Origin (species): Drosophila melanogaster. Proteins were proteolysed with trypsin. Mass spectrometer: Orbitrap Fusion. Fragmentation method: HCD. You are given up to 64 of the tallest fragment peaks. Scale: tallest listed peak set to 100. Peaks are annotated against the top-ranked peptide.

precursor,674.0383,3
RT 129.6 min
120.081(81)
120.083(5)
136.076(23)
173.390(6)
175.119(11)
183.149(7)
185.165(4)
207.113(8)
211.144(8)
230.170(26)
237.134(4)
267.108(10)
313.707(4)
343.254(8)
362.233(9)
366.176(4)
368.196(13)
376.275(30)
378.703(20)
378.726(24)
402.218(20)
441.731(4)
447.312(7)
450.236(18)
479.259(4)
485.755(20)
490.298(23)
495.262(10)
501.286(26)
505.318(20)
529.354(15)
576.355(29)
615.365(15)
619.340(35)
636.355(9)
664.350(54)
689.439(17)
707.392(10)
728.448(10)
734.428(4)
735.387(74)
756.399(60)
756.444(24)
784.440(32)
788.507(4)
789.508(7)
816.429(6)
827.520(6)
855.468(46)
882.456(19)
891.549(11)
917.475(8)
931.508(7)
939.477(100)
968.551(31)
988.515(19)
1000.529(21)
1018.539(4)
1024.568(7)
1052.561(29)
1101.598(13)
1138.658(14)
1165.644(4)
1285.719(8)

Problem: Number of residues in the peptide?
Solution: It has 16 residues.

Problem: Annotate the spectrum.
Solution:
120.081 → immonium F
136.076 → immonium Y
175.119 → y(1)
230.170 → intact tag
237.134 → internal-VH
267.108 → internal-HE
366.176 → internal-VHE
378.703 → y(6)(2+)
402.218 → b(2)
479.259 → internal-IVHE
490.298 → y(4)
501.286 → b(3)
619.340 → y(5)
636.355 → a(4)
664.350 → b(4)
707.392 → a(5)
735.387 → b(5)
756.399 → y(6)
855.468 → y(7)
882.456 → b(6)
939.477 → b(7)
968.551 → y(8)
1024.568 → a(8)
1052.561 → b(8)
1138.658 → y(10)
1165.644 → b(9)
1285.719 → y(11)

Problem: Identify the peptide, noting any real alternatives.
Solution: (+229.16)-GDVYAFGIIVHEITTR
Reliability: near certain, 99%

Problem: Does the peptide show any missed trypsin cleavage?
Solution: Count: 0.

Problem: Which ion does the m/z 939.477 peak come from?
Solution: What appears at m/z 939.477 is b(7), namely the first 7 residues (GDVYAFG), charge 1+.

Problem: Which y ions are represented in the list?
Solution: y1, y4, y5, y6, y7, y8, y10 and y11.

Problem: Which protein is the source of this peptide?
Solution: Guanylate cyclase (CG11846, Q9VF17), residues 789 to 804 (not unique: other genes encoding it, 1).